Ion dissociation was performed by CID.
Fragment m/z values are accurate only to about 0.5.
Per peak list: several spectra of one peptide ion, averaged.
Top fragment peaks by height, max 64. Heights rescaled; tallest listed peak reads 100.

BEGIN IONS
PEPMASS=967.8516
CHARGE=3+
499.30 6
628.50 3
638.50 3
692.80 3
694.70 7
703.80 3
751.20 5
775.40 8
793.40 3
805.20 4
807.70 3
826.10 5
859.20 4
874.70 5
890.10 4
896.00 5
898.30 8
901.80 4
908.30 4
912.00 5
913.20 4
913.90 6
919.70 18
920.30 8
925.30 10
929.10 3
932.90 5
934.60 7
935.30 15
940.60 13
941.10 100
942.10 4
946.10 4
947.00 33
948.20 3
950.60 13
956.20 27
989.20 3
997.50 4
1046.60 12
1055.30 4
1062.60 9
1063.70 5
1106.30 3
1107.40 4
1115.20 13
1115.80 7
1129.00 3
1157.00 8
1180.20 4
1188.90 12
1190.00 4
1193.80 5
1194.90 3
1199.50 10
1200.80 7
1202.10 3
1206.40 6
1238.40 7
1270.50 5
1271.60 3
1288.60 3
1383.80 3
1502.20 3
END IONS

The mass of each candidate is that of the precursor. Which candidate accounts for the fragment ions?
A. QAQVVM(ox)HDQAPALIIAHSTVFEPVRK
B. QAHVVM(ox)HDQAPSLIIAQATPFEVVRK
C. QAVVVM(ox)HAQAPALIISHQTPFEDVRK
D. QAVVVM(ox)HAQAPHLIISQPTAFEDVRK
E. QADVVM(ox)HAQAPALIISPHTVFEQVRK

A, namely QAQVVM(ox)HDQAPALIIAHSTVFEPVRK. Series b and y, matched ions: 19 for A, 7 for B, 6 for C, 5 for D and 2 for E.

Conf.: firm
Fragment ions: 499.30 (y(4)) | 775.40 (y(6) +FE) | 1062.60 (y(9) +STV) | 1199.50 (y(10) +H) | 1383.80 (y(12) +IA) | 989.20 (y(18)++) | 1046.60 (y(19)++ +D) | 1115.20 (y(20)++ +H) | 1188.90 (y(21)++ +M(ox)) | 920.30 (b(17)++) | 1202.10 (b(22)++) | 1063.70 (y(9) M+1)